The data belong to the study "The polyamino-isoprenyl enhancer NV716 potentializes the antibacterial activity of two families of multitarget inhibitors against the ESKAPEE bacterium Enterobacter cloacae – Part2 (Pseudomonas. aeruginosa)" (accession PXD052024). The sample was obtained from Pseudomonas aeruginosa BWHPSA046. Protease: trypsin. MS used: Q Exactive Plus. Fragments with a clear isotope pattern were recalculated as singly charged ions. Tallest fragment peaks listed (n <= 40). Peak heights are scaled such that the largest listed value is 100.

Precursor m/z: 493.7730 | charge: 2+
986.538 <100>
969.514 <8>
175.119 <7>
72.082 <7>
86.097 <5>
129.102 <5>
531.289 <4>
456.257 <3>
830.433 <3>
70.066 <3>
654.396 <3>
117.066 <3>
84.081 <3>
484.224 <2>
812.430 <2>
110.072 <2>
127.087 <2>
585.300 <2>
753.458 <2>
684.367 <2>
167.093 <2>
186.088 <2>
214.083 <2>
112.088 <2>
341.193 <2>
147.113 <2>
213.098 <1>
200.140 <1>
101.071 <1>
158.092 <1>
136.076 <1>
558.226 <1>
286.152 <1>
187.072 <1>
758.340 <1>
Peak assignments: 175.119 [y(1) +R]; 531.289 [y(4) +EVQ]; 830.433 [y(7) +ALD]; 456.257 [b(4)]; 585.300 [b(5) +E]; 684.367 [b(6) +V]; 812.430 [b(7) +Q]; 158.092 [y(1)-NH3]; 286.152 [y(2)-NH3]; 986.538 [precursor]; 72.082 [imm. V]; 86.097 [imm. L/I]; 101.071 [imm. Q]; 112.088 [imm. R-NH3]
Suggested sequence: RALDEVQR (confident)
Modified residues: none
Calculated monoisotopic mass: 985.5305 Da
Precursor error: +1.0 ppm
Share of listed intensity explained: 74%
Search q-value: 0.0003